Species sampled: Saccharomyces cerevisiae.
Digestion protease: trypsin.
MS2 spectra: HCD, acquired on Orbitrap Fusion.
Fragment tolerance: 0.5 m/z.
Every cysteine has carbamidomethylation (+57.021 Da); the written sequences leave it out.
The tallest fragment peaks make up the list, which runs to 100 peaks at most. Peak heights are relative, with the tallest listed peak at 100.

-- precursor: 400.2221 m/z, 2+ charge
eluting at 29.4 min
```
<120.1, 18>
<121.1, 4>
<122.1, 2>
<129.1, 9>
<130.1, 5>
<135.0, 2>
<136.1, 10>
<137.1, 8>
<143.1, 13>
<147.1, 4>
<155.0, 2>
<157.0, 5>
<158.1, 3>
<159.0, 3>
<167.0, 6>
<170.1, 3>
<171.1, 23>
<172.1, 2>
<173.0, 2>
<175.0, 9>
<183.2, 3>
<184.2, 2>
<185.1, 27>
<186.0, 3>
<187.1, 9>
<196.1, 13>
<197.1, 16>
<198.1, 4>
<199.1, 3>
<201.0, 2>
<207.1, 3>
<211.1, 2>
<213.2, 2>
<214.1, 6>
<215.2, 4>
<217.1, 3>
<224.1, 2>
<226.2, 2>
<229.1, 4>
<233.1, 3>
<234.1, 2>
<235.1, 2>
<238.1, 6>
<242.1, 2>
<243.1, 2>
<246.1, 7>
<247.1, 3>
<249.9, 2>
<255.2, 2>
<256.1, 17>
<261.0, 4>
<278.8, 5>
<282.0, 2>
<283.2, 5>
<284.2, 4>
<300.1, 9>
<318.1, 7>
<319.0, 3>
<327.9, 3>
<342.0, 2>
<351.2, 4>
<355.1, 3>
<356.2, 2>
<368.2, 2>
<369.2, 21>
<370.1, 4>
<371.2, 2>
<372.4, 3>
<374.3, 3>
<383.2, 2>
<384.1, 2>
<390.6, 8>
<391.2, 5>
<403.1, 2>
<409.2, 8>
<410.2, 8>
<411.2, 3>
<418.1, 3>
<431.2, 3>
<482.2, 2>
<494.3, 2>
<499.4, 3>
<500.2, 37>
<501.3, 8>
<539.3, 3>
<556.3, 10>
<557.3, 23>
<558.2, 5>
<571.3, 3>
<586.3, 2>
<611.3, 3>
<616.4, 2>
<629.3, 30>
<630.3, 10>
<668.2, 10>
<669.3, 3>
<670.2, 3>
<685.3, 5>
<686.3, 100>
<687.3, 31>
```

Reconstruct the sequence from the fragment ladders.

At charge 2+, a precursor m/z of 400.2221 gives a neutral mass of 798.430 Da.

y-ion series, C-terminus onward, starting at 19.018 (water plus a proton):
y? 185.1: +166.1 = an open gap
y? 256.1: +71.0 = A
y? 369.2: +113.1 = L/I
y? 500.2: +131.0 = M
y? 629.3: +129.1 = E
y? 686.3: +57.0 = G
Mass difference, last y ion to MH+: 113.1 = L/I

b ions read from the N-terminal end; the starting point is a proton (1.007):
b2 171.1: +170.1 = a gap consistent with A + V, or G + L/I
b3 300.1: +129.0 = E
b4 431.2: +131.1 = M
Beyond the last b ion, up to the whole peptide (MH+, less water): 350.2 = an open gap

Result: LGEMLA[gap 166.1], incomplete where a mass is shown. L is written for L/I.

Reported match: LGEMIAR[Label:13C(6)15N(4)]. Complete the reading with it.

Gap 166.1 -> R[Label:13C(6)15N(4)] (166.109)
Its calculated mass is 798.430 Da, and the precursor gives 798.430.

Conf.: near certain, 99%
Marked peaks:
143.1	a2
167.0	y1-H2O
171.1	b2
185.1	y1
238.1	y2-H2O
256.1	y2
300.1	b3
351.2	y3-H2O
369.2	y3
370.1	y3 iso1
431.2	b4
500.2	y4
501.3	y4 iso1
611.3	y5-H2O
629.3	y5
630.3	y5 iso1
668.2	y6-H2O
686.3	y6
687.3	y6 iso1